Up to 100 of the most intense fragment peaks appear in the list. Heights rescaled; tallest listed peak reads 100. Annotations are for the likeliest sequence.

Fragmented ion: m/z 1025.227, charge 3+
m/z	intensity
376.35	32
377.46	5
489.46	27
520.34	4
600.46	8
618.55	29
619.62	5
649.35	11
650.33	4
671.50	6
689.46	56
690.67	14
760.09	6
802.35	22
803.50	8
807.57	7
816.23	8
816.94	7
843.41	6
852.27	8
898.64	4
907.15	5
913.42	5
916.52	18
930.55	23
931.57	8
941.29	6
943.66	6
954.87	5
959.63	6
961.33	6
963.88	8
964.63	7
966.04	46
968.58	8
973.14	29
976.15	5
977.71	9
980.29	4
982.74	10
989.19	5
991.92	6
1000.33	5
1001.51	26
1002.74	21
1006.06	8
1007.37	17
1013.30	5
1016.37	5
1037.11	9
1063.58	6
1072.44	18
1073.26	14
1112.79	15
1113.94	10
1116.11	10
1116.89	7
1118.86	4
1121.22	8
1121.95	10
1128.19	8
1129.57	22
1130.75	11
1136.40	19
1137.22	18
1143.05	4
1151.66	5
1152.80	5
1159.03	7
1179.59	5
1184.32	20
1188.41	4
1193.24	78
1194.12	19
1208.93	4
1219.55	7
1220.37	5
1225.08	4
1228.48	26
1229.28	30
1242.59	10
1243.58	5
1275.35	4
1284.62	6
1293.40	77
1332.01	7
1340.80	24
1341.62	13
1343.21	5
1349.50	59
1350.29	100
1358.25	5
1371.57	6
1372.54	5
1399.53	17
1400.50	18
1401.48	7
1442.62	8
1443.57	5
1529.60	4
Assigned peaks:
mz,ion
376.35,y1 +K[TMT6plex]
489.46,y2 +L
618.55,y3 +E
689.46,y4 +A
802.35,y5 +I
930.55,y6 +Q
1001.51,y7 +A
1129.57,y8 +Q
1242.59,y9 +L
1000.33,y16^2
1151.66,y19^2 +STD
760.09,b12^2
852.27,b14^2 +IA
916.52,b15^2 +E
973.14,b16^2 +L
1037.11,b17^2 +Q
1072.44,b18^2 +A
1136.40,b19^2 +Q
1193.24,b20^2 +I
1293.40,b22^2 +AE
1349.50,b23^2 +L
671.50,y4-H2O
1184.32,b20-H2O^2
1340.80,b23-H2O^2
377.46,y1+i
619.62,y3+i
803.50,y5+i
931.57,y6+i
1130.75,y8+i
1243.58,y9+i
ID: K[TMT6plex]LEGDSTDLSDQIAELQAQIAELK[TMT6plex] - 90%; or [TMT6plex]-KLEGDSTDLSDQIAELQAQIAELK[TMT6plex] - 10%
Elemental formula: C127[13C]8H227N31[15N]2O47
Theoretical neutral mass: 3072.6596 Da
Matched intensity: 48%
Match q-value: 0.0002
From protein: Myosin-9 (Myh9, Q8VDD5)
Organism: Mus musculus
Neutral mass: 3072.659 Da
Order not shown by the fragments: K1-D5, S6-D8, L9-Q12, I13-A14

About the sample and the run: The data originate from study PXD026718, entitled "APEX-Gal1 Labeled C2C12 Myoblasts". The sample was obtained from Mus musculus. Conditions of this sample: strain: C2C12; material: myoblast cells; treatment: APEX-galectin-1 proximity labeling; extract: streptavidin enrichment of biotinylated proteins. The digesting enzyme was trypsin. Spectra were recorded on Orbitrap Fusion using CID fragmentation. Fragment masses are of low resolution, good to about 0.5 m/z.